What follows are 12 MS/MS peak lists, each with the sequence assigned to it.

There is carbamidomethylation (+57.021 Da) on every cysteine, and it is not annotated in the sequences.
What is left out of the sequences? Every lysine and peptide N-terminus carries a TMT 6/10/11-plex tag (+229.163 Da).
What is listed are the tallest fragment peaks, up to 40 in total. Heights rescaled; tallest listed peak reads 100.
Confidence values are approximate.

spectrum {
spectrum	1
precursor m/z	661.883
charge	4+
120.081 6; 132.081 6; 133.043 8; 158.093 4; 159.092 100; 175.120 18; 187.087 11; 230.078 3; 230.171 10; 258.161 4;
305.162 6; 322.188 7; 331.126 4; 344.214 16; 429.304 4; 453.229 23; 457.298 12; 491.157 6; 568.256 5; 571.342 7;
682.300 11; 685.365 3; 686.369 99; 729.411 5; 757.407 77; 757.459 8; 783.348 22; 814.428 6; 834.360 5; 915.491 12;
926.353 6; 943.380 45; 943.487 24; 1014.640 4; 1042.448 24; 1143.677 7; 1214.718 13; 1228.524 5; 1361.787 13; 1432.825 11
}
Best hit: IKAQDEAFALQDVPLSSVVR, good
Marked peaks:
y1 175.120
b7 1214.718
b8 1361.787
b9 1432.825
cleaved tag 230.171
y7 757.459
b6 1143.677
imm F 120.081
b5 1014.640
y1-NH3 158.093

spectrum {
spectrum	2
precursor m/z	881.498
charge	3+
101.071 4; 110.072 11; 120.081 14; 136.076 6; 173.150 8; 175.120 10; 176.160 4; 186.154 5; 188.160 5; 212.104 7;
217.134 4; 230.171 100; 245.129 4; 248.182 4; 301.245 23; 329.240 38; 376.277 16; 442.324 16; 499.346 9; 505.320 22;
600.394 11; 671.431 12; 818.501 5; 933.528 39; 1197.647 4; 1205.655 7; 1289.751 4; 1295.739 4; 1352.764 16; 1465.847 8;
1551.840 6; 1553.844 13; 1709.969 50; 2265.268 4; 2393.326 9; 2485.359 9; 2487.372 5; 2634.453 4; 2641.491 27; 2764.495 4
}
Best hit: VLGTAFDPFLGGKNFDEK, firm
Marked peaks:
cleaved tag 230.171
y11 1709.969
b7 933.528
b1 329.240
a1 301.245
y2 505.320
y1 376.277
b2 442.324
y8 1352.764
imm F 120.081
b5 671.431
b4 600.394
b3 499.346
y9 1465.847
b6 818.501
y7 1295.739
int PF-CO 217.134
int PF 245.129

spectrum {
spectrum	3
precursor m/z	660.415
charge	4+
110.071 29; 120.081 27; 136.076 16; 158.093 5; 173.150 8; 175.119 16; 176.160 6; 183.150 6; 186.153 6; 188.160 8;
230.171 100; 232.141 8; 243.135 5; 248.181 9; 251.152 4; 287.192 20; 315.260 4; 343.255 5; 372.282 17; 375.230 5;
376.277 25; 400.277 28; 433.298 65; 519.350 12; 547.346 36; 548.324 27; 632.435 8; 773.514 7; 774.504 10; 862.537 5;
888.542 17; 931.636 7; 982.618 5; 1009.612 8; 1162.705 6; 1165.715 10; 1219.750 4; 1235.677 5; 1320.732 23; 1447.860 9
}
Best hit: SKFSTPILDLFPTKK, good
Marked peaks:
cleaved tag 230.171
imm F 120.081
y1 376.277
b9 1447.860
b5 1009.612
y4 931.636
b7 1219.750

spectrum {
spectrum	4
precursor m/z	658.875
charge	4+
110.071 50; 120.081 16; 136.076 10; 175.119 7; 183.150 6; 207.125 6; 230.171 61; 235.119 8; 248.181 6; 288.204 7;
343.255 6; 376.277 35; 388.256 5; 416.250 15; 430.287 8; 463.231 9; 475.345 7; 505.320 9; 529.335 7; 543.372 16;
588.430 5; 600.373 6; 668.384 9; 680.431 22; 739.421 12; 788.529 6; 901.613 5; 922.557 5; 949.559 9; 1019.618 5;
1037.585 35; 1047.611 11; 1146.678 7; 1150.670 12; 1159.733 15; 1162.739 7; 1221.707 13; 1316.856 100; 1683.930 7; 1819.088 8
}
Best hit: VTIHLEDLAPHLDPLAYEK, firm
Marked peaks:
cleaved tag 230.171
imm H 110.071
y1 376.277
b7 1037.585
b4 680.431
b3 543.372
b9 1221.707
y4 739.421
b8 1150.670
imm Y 136.076
y3 668.384
int PHLD 463.231
y6 949.559
y2 505.320
int PH 235.119
b2 430.287
b13 1683.930
int PH-CO 207.125
b5-H2O++ 388.256
b6 922.557

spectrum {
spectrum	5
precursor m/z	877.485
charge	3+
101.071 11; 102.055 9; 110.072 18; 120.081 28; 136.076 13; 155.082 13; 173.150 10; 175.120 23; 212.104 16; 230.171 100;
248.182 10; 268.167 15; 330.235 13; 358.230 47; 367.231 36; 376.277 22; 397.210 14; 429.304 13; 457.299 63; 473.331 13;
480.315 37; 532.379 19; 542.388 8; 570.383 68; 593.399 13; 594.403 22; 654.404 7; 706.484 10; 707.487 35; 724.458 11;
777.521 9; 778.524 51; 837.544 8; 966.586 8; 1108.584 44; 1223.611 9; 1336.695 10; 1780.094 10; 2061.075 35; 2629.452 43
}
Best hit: QVIPGLEQSLLDMCVGEKR, firm
Marked peaks:
cleaved tag 230.171
b3 570.383
b2 457.299
b1 358.230
y7 1108.584
y16 2061.075
y1 175.120
y2 532.379
int IPG 268.167
int PGLE 397.210
int PG 155.082
a1 330.235
a2 429.304
imm Q 101.071
b5 724.458
y9 1336.695
y8 1223.611
imm E 102.055
b6 837.544
b7 966.586
a3 542.388

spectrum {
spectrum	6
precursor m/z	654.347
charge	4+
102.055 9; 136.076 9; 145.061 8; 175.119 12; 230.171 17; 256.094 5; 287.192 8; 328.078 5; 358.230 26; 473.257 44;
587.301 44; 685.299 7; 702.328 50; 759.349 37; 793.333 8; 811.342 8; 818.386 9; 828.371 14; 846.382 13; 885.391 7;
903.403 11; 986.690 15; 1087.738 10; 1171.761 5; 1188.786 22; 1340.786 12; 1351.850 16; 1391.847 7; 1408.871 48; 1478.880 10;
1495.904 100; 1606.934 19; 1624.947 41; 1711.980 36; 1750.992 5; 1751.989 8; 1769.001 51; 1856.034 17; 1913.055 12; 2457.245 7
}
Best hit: GADNDGSGSESGYTTPKKR, firm
Marked peaks:
y9 1495.904
y12 1769.001
b5 702.328
y8 1408.871
b3 473.257
b4 587.301
y10 1624.947
b6 759.349
y11 1711.980
b2 358.230
y6 1188.786
y10-H2O 1606.934
y13 1856.034
cleaved tag 230.171
y7 1351.850
y4 986.690
b7-H2O 828.371
b7 846.382
y14 1913.055
y1 175.119
b8 903.403
y9-NH3 1478.880
y5 1087.738
imm Y 136.076
a7 818.386
imm E 102.055
b1 287.192
int GS 145.061
y12-NH3 1751.989
b8-H2O 885.391
b5-NH3 685.299
y8-NH3 1391.847
y6-NH3 1171.761
y12-H2O 1750.992

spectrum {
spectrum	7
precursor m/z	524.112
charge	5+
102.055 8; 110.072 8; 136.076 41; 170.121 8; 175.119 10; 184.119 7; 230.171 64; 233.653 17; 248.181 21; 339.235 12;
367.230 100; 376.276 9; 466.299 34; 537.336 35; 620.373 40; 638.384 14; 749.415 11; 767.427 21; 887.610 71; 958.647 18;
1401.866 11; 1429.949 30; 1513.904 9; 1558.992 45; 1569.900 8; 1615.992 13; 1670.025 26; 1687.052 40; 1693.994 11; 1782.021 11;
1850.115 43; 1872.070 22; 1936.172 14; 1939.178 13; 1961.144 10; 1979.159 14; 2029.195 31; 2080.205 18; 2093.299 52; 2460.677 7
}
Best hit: HVATEYQENKAPGKK, firm
Marked peaks:
b1 367.230
y4 887.610
cleaved tag 230.171
y8 1558.992
y10 1850.115
imm Y 136.076
y9 1687.052
b4-H2O 620.373
b3 537.336
b2 466.299
y7 1429.949
y9-NH3 1670.025
b5 767.427
y5 958.647
y12 2080.205
b2++ 233.653
b4 638.384
y11 1979.159
a1 339.235
b5-H2O 749.415
y11-H2O 1961.144
y1 376.276
imm E 102.055
imm H 110.072
b1++ 184.119

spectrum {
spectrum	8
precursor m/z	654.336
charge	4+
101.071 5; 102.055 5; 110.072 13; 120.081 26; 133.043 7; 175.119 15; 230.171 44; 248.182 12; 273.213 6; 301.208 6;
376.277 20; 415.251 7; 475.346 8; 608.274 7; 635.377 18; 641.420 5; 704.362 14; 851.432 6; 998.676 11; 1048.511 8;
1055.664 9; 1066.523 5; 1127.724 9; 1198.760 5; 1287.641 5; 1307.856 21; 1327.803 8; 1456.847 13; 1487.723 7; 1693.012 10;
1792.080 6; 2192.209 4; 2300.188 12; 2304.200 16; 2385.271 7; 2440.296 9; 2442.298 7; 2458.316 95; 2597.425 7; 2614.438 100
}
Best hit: LCGSGFQSIVNGCQEICVK, good
Marked peaks:
cleaved tag 230.171
imm F 120.081
y1 376.277
y3 635.377
b5 704.362
y2 475.346
b8-H2O 1048.511
imm C(cam) 133.043
b6 851.432
b8 1066.523
imm Q 101.071
imm E 102.055

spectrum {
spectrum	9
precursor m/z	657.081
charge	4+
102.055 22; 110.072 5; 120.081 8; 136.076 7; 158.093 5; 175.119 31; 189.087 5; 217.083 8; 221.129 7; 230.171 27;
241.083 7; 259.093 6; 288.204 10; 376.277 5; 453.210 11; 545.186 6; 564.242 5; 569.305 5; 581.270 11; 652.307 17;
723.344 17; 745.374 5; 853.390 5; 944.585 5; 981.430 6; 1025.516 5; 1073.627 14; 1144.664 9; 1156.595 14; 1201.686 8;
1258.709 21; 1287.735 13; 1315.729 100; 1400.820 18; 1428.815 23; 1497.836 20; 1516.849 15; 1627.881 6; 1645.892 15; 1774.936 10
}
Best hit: VEKEEAGGGISEEEAAQYDR, firm
Marked peaks:
b9 1315.729
y1 175.119
cleaved tag 230.171
b10 1428.815
imm E 102.055
b8 1258.709
b11-H2O 1497.836
a10 1400.820
y5 652.307
y6 723.344
b5 1073.627
a9 1287.735
y3 453.210
y4 581.270
b6 1144.664
b7 1201.686
int SE 217.083
imm Y 136.076
int EE-H2O 241.083
int EE 259.093
y8 981.430
b4 944.585
y1-NH3 158.093
y4-NH3 564.242
int SE-CO 189.087

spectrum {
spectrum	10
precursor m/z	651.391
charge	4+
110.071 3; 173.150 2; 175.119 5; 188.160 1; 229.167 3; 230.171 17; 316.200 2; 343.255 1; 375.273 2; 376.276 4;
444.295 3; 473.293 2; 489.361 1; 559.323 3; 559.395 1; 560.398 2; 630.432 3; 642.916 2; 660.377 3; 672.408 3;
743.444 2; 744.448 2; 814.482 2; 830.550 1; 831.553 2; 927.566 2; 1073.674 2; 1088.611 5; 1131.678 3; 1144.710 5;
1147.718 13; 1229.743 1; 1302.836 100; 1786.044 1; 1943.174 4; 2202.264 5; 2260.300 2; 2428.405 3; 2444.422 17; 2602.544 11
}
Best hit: ITTDNKVIEEKNELIR, good
Marked peaks:
cleaved tag 230.171
precursor 2602.544
y1 175.119
b13 2202.264
y12 1943.174
b6 1131.678
b4 660.377
y15 2260.300
b1 343.255

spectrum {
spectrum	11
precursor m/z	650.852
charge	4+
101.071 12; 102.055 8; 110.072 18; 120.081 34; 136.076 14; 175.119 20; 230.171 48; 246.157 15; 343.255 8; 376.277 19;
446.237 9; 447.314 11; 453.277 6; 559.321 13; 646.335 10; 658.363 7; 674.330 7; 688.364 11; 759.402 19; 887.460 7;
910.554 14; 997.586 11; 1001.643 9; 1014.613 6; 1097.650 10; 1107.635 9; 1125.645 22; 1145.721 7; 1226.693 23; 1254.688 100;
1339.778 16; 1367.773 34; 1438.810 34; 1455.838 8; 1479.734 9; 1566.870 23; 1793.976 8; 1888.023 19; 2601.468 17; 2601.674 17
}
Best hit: EGKHSQEIAQFQAELAEAR, firm
Marked peaks:
b7 1254.688
cleaved tag 230.171
imm F 120.081
b9 1438.810
b8 1367.773
b10 1566.870
a7 1226.693
b6 1125.645
y1 175.119
y7 759.402
imm H 110.072
a8 1339.778
y2 246.157
b4 910.554
y5 559.321
imm Q 101.071
y6 688.364
b5 997.586
a6 1097.650
y4 446.237
b6-H2O 1107.635
imm E 102.055
y8 887.460

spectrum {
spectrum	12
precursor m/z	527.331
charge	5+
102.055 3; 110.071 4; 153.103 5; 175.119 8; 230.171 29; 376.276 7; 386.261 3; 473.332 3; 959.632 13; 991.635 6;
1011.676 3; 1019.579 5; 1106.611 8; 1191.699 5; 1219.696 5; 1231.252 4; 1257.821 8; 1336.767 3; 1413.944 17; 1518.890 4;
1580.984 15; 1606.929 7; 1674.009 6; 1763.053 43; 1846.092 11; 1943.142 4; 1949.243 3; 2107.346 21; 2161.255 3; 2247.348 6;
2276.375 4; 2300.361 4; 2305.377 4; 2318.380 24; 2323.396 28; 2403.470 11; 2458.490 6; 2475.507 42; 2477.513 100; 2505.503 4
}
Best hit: SSKEESLPKPKEK, good
Marked peaks:
cleaved tag 230.171
y6 1413.944
y4 959.632
b6 1106.611
y1 376.276
b9 1674.009
b7 1219.696
b5 1019.579
a7 1191.699
imm E 102.055

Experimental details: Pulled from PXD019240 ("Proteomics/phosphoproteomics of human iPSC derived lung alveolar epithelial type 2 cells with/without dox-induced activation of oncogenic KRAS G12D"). The sample was obtained from Homo sapiens. Protease for the digest: trypsin. Acquired on Q Exactive HF-X. Processing: isotope clusters collapsed and converted to charge 1; other peaks left as measured.